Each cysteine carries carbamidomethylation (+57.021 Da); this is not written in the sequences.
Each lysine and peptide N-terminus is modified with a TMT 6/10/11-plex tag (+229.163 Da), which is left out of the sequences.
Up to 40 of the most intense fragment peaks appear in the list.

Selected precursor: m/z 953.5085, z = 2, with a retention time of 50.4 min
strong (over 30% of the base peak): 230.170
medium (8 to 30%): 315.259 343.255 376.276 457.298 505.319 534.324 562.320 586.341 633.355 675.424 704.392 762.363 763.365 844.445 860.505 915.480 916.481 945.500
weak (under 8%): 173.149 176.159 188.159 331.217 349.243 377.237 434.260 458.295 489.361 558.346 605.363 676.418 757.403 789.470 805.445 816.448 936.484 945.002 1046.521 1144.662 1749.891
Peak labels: intact tag (230.170), y1 (376.276), b1 (343.255), a1 (315.259), y2 (505.319), parent-NH3++ M+1 (945.500), b2 (457.298), b3 (586.341), y4 (675.424), y6 (860.505), b7 M+1 (916.481), b6 (844.445), b7 (915.480), b8 (1046.521), a3 (558.346), y5 (789.470), parent-NH3++ (945.002), b5 (757.403), a6 (816.448)
Candidate sequences: {"LNEGNSAMANGIEK": "secure, 99%"}
Modifications: only the fixed ones
Calculated monoisotopic mass: 1905.0032 Da
Intensity explained: 64%
Source protein: Septin-9 (Septin9, Q80UG5)
Protein's organism: Mus musculus
Residues whose order the peaks leave open: G4-N5, G11-I12

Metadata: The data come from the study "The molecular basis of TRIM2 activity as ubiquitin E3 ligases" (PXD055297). Species listed for the study: Homo sapiens and Mus musculus. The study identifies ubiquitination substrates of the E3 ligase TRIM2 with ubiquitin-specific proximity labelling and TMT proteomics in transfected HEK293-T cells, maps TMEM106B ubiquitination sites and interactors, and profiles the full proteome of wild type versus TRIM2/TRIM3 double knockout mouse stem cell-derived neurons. Sample conditions: method: TMT isobaric labelling, high pH reversed-phase fractionation, nanoLC-MS/MS DDA; fraction: fraction 11. The sample was digested using trypsin. Fragmented by HCD.